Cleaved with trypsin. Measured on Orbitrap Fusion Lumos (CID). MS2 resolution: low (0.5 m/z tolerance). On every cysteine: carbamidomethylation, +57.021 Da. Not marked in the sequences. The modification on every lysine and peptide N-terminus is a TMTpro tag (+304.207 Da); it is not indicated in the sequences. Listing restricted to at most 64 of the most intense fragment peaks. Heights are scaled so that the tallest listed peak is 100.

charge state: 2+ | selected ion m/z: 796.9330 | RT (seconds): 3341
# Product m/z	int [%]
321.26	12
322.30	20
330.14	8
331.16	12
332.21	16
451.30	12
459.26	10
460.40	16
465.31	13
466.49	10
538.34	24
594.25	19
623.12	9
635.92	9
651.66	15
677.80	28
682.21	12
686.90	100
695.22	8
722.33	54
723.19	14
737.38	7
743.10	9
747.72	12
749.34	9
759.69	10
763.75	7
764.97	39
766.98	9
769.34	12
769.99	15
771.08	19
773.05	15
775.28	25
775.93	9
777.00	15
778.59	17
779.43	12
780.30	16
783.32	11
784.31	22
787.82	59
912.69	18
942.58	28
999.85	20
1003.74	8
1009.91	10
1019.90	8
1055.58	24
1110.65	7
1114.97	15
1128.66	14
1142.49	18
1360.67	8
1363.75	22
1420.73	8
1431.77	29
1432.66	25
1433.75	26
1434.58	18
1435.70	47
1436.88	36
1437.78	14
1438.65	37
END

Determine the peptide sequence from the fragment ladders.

At charge 2+, a precursor m/z of 796.9330 gives a neutral mass of 1591.851 Da.

Take water plus a proton (19.018) as the start and read the y series from the C-terminus:
y1 451.30: +432.28 = K(+304.21)
y2 538.34: +87.04 = S
y3 651.66: +113.32 = L/I
y 912.69: +261.03 = a gap (could be C(+57.02) + T, or F + N, or M(+15.99) + N, in either order)
y 999.85: +87.16 = S
y 1128.66: +128.81 = E
Last y -> MH+ (whole peptide): 464.20 = C(+57.02) with the terminal +304.21

b series, N-terminal end first, starting from the mass of a proton (1.007):
b1 465.31: +464.30 = C(+57.02) with the terminal +304.21
b2 594.25: +128.94 = E
b 942.58: +348.33 = residues not identified by this step
b 1055.58: +113.00 = L/I
b 1142.49: +86.91 = S
Gap between the last b ion and the whole peptide (MH+, less water): 432.36 = K(+304.21)

From these steps alone: CES[261.03 Da]LSK. Each L may be isoleucine.

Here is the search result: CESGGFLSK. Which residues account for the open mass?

261.03: GGF, 261.111 by calculation
Whole peptide: calculated 1591.853 Da, measured 1591.851.

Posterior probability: 99%
Fragment assignments: 787.82 -> parent-H2O(2+) | 942.58 -> b6 | 1055.58 -> b7 | 538.34 -> y2 | 999.85 -> y7 | 594.25 -> b2 | 1142.49 -> b8 | 912.69 -> y6 | 651.66 -> y3 | 1128.66 -> y8 | 465.31 -> b1 | 451.30 -> y1 | 1110.65 -> y8-H2O